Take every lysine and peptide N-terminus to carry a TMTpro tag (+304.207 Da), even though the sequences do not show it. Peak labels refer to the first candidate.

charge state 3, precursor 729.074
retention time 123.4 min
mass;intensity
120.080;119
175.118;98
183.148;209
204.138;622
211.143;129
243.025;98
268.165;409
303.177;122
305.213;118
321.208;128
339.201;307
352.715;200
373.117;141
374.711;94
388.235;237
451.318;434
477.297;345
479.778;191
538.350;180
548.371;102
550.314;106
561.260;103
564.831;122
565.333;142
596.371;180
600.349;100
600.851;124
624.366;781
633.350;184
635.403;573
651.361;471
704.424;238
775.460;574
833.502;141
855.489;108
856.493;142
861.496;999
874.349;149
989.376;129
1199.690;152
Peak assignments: {"451.318": "y1 +K", "538.350": "y2 +S", "635.403": "y3 +P", "550.314": "b3 +SGT", "651.361": "b4 +T", "861.496": "b6 +PL", "1199.690": "b10", "704.424": "y4-H3PO4", "352.715": "y4-H3PO4++", "775.460": "y5-H3PO4", "388.235": "y5-H3PO4++", "633.350": "b4-H2O", "833.502": "a6", "183.148": "internal-PL-CO", "211.143": "internal-PL", "268.165": "internal-PLG", "339.201": "internal-PLGA", "305.213": "cleaved tag"}
Call: SGTTPLPLGAIAS[+79.9663]PSK
Confidence in the match: 99%
Not ruled out: none close
Modifications: phosphorylation on S13
Calculated mass: 2184.2052 Da
Explained intensity: 58%
Cleavages seen: 7 of 15
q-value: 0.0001
Neutral mass: 2184.200 Da

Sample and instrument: Sample conditions: fraction: 1. Protease used: trypsin. Fragment ions were generated by HCD.